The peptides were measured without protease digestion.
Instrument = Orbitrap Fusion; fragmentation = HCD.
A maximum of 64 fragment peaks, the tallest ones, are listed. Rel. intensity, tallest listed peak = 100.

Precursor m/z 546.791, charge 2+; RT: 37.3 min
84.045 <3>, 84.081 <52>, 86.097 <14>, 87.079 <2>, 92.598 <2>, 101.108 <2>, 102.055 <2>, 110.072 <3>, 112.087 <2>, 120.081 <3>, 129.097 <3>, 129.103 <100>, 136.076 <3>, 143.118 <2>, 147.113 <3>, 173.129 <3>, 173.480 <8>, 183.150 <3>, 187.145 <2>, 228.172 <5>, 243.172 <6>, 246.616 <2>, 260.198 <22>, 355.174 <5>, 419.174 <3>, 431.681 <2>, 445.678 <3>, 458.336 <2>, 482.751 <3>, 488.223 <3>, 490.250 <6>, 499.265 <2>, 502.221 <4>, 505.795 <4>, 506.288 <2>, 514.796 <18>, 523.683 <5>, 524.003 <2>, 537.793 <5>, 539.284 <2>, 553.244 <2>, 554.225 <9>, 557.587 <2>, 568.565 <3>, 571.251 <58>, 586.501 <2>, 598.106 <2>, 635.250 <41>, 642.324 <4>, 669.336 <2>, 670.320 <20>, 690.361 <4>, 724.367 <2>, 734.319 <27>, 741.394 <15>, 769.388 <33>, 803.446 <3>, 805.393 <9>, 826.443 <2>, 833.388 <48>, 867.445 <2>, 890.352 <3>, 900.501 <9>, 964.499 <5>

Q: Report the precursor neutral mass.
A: (m/z − 1.00728) × 2 = 1091.567 Da.

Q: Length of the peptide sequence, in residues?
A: 9 amino acid residues.

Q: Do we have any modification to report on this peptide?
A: Yes (oxidation on M2).

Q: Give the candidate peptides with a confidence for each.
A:
#1 RM(+15.99)DTDVVKL - high

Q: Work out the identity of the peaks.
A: {"K-NH3 immonium": 84.081, "L/I immonium": 86.097, "K immonium": 101.108, "R-NH3 immonium": 112.087, "y(2)-NH3": 243.172, "y(2)": 260.198, "b(3)-CH4SO": 355.174, "b(3)": 419.174, "y(4)": 458.336, "precursor-CH4SO^2+": 514.796, "precursor-H2O^2+": 537.793, "b(5)-CH4SO": 571.251, "b(5)": 635.250, "b(6)-CH4SO": 670.320, "b(6)": 734.319, "b(7)-CH4SO": 769.388, "a(7)": 805.393, "b(7)": 833.388}

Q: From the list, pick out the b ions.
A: b3, b5, b6 and b7.

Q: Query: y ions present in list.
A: y2 and y4.

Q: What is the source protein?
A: Ubiquitin-conjugating enzyme E2 H (UBE2H, P62256), residues 10 to 18.

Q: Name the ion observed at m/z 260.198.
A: The signal at m/z 260.198 is annotated y(2): the last 2 residues (KL), charge 1+.